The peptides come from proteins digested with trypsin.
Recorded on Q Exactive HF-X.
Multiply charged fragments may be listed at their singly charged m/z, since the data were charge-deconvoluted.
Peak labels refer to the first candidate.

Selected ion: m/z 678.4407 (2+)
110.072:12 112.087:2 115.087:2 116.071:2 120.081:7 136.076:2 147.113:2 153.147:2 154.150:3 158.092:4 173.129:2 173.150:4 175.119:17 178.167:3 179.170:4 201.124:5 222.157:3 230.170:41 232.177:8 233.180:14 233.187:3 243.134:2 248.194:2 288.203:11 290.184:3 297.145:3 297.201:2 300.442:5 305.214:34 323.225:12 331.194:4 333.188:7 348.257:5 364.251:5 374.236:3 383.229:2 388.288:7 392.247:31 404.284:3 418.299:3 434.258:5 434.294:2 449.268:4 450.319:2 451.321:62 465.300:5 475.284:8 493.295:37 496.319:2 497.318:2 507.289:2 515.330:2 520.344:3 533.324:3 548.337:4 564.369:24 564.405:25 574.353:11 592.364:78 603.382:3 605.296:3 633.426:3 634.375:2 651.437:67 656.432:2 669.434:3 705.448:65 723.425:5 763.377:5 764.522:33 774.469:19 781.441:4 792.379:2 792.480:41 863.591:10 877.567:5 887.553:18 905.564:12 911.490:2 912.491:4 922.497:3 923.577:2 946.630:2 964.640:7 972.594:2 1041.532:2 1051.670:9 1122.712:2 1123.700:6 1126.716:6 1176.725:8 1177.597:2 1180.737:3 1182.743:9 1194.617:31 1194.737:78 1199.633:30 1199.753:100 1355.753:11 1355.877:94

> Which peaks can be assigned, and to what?
y1: 451.321
y2: 564.405
y3: 651.437
y4: 764.522
y5: 863.591
y6: 964.640
b1: 392.247
b2: 493.295
b3: 592.364
b4: 705.448
b5: 792.480
b6: 905.564
y1-NH3: 434.294
y3-H2O: 633.426
y6-H2O: 946.630
b2-H2O: 475.284
b3-H2O: 574.353
b5-H2O: 774.469
b6-H2O: 887.553
a1: 364.251
a2: 465.300
a3: 564.369
a6: 877.567
p-H2O 2+: 669.434
p: 1355.877
int(TV-CO): 173.129
int(TV): 201.124
cleaved tag: 305.214

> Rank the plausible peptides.
1) [TMTpro]-STVISLK[TMTpro] (probable, 90%)
2) [TMTpro]-STVLSLK[TMTpro] (unlikely, 10%)
Leucine and isoleucine cannot be told apart here.

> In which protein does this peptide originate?
A-kinase anchor protein 13 (AKAP13, Q12802), residues 2278 to 2284 (not unique: other genes encoding it, 1).